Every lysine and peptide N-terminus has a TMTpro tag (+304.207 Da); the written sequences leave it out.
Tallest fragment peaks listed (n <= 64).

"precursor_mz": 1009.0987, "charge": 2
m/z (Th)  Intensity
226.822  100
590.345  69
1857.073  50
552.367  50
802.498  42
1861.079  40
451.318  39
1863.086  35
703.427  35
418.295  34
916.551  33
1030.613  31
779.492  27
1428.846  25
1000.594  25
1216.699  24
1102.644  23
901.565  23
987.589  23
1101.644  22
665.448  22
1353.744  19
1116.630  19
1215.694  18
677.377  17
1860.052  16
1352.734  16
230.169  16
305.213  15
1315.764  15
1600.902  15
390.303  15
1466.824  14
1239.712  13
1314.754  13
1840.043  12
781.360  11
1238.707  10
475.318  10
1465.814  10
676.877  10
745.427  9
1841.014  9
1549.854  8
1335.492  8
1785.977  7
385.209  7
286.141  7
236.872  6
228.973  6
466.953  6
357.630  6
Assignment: LGDIVVEAHNITK
P(correct): 99%
Modified residues: only the fixed ones | Chemical formula: C78[13C]14H155N19[15N]4O26 | Precursor error: -1.8 ppm | Intensity explained: 65% | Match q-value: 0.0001 | Protein match: Energy-dependent translational throttle protein EttA (ettA, Q6MNC7) | Order not fixed by the main ion series: none
Peak labels: int. GDI (286.141), tag ion (305.213), int. GDIV (385.209), a1 (390.303), b1 (418.295), y1 (451.318), b2 (475.318), y2 (552.367), b3 (590.345), y3 (665.448), b10++ (676.877), b4 (703.427), y4 (779.492), b5 (802.498), b6 (901.565), y5 (916.551), y6 (987.589), precursor-NH3++ (1000.594), b7 (1030.613), b8 (1101.644), b8 iso1 (1102.644), y7 (1116.630), y8 (1215.694), y8 iso1 (1216.699), b9 (1238.707), b9 iso1 (1239.712), y9 (1314.754), y9 iso1 (1315.764), b10 (1352.734), b10 iso1 (1353.744), b11 (1465.814), b11 iso1 (1466.824), b12-NH3 (1549.854)

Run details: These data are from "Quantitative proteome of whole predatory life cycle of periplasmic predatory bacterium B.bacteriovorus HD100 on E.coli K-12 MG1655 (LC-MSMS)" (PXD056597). Source species: Bdellovibrio bacteriovorus HD100. Sample conditions: strain: HD100 and K-12 MG1655; material: cell pellet; genotype: wild type; medium: Ca/HEPES buffer. Proteins were digested with trypsin. These spectra were measured on Orbitrap Fusion Lumos.